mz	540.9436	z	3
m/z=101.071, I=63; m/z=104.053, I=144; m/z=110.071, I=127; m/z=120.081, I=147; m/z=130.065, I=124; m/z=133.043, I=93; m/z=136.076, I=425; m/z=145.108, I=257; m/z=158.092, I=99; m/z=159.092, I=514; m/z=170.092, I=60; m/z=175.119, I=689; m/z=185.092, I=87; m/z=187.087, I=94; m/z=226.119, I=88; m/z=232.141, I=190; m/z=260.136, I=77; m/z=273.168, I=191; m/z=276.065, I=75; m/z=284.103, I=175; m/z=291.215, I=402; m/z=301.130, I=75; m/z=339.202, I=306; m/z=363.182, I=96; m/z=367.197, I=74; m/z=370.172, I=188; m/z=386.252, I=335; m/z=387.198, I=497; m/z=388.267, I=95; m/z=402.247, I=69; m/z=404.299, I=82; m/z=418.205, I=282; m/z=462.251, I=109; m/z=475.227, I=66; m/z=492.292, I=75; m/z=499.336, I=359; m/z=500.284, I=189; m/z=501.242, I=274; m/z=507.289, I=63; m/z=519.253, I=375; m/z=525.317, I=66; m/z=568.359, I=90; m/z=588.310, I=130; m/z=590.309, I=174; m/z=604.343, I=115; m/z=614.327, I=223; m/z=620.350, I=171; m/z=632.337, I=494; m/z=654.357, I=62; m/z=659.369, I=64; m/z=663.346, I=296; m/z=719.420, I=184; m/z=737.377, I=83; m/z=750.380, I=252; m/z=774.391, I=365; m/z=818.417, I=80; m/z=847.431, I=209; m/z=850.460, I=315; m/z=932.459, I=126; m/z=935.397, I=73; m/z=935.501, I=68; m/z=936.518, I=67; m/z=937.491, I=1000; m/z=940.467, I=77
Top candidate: (+144.10)-QLIC(+57.02)DPSYIPDR
Probability: 99%
Other candidates: none close
Chemical formula: C68[13C]3H113N18[15N]O22S; Intensity explained: 37%; Backbone bonds with an ion: 10 of 11; Source protein: Rab GDP dissociation inhibitor alpha (Gdi1, P50396); Residues: 279-290; Protein's organism: Mus musculus; Neutral mass: 1619.809 Da
Marked peaks: imm Q = 101.07, imm C(cam) = 133.04, imm Y = 136.08, tag ion = 145.11, y1-NH3 = 158.09, y1 = 175.12, b1 = 273.17, y3-NH3 = 370.17, b2 = 386.25, y3 = 387.20, b3 = 499.34, y4 = 500.28, b4 = 659.37, y5 = 663.35, y6 = 750.38, b5 = 774.39, y7 = 847.43, b7-H2O = 940.47

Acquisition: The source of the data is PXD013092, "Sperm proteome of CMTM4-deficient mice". Material from Mus musculus was analysed. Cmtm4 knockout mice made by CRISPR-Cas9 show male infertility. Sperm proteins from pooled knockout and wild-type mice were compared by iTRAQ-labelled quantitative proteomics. Sample conditions: material: sperm; itraq mix: Cmtm4 knockout and wild type. Proteins were cut into peptides with trypsin. Tandem mass spectra were obtained on Q Exactive.